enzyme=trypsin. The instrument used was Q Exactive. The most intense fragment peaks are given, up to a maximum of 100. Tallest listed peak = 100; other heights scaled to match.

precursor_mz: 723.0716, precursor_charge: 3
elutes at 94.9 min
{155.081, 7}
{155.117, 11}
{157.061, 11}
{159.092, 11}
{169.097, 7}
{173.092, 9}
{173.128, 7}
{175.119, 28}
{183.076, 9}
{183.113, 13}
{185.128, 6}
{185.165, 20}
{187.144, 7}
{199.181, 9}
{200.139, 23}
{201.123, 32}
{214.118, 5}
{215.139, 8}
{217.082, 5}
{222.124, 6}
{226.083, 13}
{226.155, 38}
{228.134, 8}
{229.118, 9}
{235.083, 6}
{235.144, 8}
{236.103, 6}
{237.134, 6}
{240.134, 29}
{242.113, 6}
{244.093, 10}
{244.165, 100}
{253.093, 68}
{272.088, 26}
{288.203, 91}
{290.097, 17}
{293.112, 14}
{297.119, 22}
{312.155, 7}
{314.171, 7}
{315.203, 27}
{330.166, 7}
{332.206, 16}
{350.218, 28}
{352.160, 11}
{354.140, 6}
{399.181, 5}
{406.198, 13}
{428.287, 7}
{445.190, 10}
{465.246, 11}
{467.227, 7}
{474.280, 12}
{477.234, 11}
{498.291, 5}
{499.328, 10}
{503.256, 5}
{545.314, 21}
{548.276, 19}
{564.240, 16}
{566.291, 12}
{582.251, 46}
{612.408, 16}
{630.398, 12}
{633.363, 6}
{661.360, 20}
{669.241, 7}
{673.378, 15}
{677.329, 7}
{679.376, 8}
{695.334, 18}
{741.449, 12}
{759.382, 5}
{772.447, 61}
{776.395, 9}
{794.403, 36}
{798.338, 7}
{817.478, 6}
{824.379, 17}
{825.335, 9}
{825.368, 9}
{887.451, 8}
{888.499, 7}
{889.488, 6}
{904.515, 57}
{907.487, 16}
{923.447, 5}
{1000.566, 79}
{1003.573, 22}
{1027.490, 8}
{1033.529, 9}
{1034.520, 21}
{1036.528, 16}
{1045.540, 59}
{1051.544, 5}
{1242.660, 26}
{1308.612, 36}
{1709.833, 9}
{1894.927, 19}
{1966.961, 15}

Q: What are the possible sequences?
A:
1. LVHDTIDIEKVYELALAPK, almost certain, 99%

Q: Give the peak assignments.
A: y2 244.165, y3 315.203, y4 428.287, y5 499.328, y6 612.408, y7 741.449, y8 904.515, y9 1003.573, b3 350.218, b4 465.246, b5 566.291, b6 679.376, b7 794.403, b8 907.487, b9 1036.528, y2-H2O 226.155, b3-H2O 332.206, b5-H2O 548.276, b6-H2O 661.360, b7-H2O 776.395, b8-H2O 889.488, a2 185.165, internal-DTI-H2O 312.155, internal-ELA 314.171, internal-DTI 330.166, internal-VHD 352.160, internal-HDT 354.140, internal-YEL 406.198, internal-DTID 445.190, internal-HDTI 467.227, internal-YELA 477.234

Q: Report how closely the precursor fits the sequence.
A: From the calculated m/z, 723.0718, an error of -0.3 ppm follows.